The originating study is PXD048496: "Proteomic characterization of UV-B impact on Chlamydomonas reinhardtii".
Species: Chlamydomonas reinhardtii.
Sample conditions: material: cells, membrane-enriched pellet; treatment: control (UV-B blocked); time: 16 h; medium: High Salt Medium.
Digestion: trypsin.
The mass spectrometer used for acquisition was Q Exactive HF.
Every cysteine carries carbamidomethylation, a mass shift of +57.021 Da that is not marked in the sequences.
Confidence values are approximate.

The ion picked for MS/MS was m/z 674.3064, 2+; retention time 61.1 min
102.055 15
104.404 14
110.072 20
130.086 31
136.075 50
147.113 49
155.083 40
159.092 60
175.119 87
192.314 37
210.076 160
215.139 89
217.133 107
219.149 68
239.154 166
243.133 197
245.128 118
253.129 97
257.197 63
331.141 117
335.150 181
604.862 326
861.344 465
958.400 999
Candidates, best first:
#1 IEFPFTYDCR - 0.99
Modifications: only the fixed ones | Molecular formula: C62H86N14O18S | Error: +1.3 ppm | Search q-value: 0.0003 | Source protein: Pherophorin domain-containing protein (CHLRE_02g095095v5, A0A2K3E1Q2) | Neutral mass: 1346.598 Da
Peak assignments:
* 102.055 = Imm-E
* 136.075 = Imm-Y
* 175.119 = y1
* 215.139 = a2
* 217.133 = internal-FP-CO
* 243.133 = b2
* 245.128 = internal-FP
* 335.150 = y2
* 861.344 = y6
* 958.400 = y7